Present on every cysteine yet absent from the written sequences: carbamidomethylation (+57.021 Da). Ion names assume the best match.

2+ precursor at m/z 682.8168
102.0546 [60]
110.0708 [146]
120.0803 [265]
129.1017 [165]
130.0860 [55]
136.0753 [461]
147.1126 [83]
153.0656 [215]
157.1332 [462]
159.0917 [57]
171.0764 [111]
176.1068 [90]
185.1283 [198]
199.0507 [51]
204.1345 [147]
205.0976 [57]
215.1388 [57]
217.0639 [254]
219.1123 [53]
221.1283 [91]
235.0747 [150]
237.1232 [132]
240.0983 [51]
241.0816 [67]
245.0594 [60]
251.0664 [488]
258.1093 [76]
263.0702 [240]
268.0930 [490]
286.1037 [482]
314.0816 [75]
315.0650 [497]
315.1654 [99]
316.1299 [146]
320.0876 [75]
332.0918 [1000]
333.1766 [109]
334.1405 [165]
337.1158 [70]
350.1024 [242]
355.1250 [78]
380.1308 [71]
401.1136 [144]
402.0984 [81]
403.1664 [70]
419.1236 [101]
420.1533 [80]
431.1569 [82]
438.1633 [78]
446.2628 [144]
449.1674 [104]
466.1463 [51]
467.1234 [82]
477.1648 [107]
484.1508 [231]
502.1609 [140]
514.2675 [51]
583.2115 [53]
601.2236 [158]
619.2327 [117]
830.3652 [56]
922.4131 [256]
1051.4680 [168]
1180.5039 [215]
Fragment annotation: immonium E at 102.0546, y1-H2O at 129.1017, y1-NH3 at 130.0860, immonium Y at 136.0753, y1 at 147.1126, a2 at 157.1332, b2 at 185.1283, y2 at 204.1345, y3-H2O at 315.1654, y3 at 333.1766, y4 at 446.2628, ESN[-17.0265]Y internal at 477.1648, y8 at 922.4131, y9 at 1051.4680, y10 at 1180.5039
Rank 1: ALEESN[-17.0265]YELEGK
Match confidence: 0.70
Observed mass: 1363.619 Da

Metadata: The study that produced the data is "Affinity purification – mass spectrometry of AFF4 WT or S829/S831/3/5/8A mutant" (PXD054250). The biological source of the sample is Homo sapiens. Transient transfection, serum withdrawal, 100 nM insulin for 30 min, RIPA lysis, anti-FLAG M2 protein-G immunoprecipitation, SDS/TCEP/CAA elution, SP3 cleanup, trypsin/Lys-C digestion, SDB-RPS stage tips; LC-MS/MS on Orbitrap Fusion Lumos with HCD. Conditions of this sample: strain: HEK293T; material: cells; treatment: insulin; dose: 100 nM; time: 30 min; extract: anti-FLAG immunoprecipitation. Protein cleavage by trypsin. Instrument = Orbitrap Fusion Lumos. Fragment m/z values are singly charged equivalents where a charge could be assigned, and as recorded otherwise.